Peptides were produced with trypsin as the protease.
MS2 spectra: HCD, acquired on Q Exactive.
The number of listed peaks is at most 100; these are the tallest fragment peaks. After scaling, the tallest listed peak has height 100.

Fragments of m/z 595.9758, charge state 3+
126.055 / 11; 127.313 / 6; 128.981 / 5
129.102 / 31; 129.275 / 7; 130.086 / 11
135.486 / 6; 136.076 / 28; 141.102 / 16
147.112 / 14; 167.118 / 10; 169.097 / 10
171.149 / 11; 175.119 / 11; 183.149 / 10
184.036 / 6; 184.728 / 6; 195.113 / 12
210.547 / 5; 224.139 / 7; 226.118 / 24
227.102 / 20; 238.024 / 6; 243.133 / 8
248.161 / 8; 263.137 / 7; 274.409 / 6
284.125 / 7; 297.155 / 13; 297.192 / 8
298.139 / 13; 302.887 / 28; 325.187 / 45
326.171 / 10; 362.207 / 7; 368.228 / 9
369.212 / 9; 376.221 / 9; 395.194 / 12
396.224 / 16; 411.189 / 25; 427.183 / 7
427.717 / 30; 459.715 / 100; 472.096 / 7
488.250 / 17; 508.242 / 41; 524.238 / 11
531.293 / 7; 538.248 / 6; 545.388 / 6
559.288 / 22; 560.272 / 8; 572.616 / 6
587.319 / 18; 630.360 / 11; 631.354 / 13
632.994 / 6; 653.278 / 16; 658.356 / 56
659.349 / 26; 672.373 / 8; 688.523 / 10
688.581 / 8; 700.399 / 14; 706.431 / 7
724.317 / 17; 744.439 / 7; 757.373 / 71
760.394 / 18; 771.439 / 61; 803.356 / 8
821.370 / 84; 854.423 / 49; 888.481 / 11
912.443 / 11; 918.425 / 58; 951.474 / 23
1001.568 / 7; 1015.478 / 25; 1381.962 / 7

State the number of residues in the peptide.
It has 16 residues.

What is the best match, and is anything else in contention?
APQVYVLPPPAEEM(+15.99)TK [firm, 99%]

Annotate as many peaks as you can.
- 147.112: y1
- 248.161: y2
- 395.194: y3
- 524.238: y4
- 653.278: y5
- 724.317: y6
- 821.370: y7
- 411.189: y7^2
- 918.425: y8
- 459.715: y8^2
- 1015.478: y9
- 508.242: y9^2
- 169.097: b2
- 297.155: b3
- 396.224: b4
- 559.288: b5
- 658.356: b6
- 771.439: b7
- 129.102: y1-H2O
- 130.086: y1-NH3
- 757.373: y7-CH4SO
- 803.356: y7-H2O
- 854.423: y8-CH4SO
- 427.717: y8-CH4SO^2
- 951.474: y9-CH4SO
- 141.102: a2
- 368.228: a4
- 531.293: a5
- 630.360: a6
- 167.118: int(PP-CO)
- 195.113: int(PP)
- 226.118: int(PQ)
- 263.137: int(VY)
- 298.139: int(PAE)
- 325.187: int(PQV)
- 362.207: int(VYV)
- 376.221: int(YVL)
- 427.183: int(PAEE)
- 488.250: int(PQVY)
- 587.319: int(PQVYV)
- 700.399: int(PQVYVL)
- 136.076: immonium Y

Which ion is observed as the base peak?
The peak at m/z 459.715 is assigned to y8^2, which represents the last 8 residues (PPAEEMTK), charge 2+.